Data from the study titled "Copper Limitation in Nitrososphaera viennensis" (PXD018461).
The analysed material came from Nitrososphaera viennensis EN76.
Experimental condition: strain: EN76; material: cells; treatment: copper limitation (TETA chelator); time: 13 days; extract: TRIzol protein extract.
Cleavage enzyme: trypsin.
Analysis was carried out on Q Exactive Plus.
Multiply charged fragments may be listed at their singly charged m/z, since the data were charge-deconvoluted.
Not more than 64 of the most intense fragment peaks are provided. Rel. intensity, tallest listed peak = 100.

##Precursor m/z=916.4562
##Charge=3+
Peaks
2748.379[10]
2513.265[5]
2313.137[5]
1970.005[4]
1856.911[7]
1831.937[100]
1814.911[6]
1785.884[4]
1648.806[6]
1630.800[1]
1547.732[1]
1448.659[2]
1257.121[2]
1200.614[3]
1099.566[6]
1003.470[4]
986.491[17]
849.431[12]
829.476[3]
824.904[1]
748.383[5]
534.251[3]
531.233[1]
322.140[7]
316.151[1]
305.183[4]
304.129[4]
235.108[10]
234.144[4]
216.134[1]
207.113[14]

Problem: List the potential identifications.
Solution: YASLDDLLAHSDFVTIHTTLNDASK [99%]

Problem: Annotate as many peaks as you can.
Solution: y_9 = 986.491, a_2 = 207.113, y_8 = 849.431, b_2 = 235.108, y_17 = 1856.911, b_3 = 322.140, y_10 = 1099.566, b_15 = 1648.806, y_23 = 2513.265, y_21 = 2313.137, y_7 = 748.383, y_18 = 1970.005, y_16 = 1785.884, y_3 = 305.183, y_2 = 234.144, b_3-H2O = 304.129, y_11 = 1200.614, y_5 = 534.251, b_13 = 1448.659, y_23^2 = 1257.121, b_14 = 1547.732, b_15^2 = 824.904, b_15-H2O = 1630.800, internal SLD = 316.151, y_2-H2O = 216.134